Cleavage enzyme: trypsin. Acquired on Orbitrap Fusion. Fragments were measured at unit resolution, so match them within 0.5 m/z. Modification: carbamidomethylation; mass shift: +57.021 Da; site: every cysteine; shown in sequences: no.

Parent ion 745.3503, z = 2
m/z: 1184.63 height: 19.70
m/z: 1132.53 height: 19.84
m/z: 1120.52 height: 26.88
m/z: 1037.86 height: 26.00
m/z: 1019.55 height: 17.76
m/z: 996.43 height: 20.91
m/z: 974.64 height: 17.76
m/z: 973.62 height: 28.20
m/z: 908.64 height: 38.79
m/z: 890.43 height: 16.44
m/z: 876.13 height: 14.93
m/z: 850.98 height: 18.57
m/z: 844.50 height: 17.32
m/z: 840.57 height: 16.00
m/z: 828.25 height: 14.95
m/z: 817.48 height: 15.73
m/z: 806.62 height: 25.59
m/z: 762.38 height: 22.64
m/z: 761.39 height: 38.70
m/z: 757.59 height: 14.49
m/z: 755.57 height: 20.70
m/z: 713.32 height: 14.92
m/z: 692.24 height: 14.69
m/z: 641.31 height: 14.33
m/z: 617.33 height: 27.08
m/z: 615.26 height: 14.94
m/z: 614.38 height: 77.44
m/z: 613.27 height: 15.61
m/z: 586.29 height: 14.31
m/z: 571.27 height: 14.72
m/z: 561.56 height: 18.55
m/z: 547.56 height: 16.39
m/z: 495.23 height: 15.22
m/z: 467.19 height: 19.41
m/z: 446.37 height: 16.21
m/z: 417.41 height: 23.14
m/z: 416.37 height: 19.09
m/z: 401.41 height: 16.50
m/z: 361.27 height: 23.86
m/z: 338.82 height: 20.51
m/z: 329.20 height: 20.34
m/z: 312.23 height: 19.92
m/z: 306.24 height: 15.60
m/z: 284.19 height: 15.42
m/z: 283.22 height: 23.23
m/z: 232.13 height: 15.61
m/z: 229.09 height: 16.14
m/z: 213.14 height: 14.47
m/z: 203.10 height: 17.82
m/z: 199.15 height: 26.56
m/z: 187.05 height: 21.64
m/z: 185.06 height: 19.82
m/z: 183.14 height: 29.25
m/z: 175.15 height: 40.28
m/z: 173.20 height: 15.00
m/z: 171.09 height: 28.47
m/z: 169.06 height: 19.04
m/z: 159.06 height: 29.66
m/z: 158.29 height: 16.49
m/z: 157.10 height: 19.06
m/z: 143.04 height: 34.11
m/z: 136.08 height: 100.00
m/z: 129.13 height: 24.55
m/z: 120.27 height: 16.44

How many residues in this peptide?
12 residues long.

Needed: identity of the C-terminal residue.
Residue: arginine (R).

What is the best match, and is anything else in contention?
{"AAYFEM(+15.99)FPGVWR": "99%"}

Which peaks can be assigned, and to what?
  120.27 F immonium
  136.08 Y immonium
  143.04 b2
  157.10 y1-H2O
  159.06 W immonium
  175.15 y1
  306.24 b3
  361.27 y2
  614.38 y5
  615.26 y5 iso1
  761.39 y6
  762.38 y6 iso1
  908.64 y7
  973.62 b8
  974.64 b8 iso1
  1019.55 y8-H2O
  1184.63 y9

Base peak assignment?
m/z 136.08 corresponds to Y immonium, i.e. the immonium ion of tyrosine.

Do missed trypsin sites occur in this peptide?
No missed sites.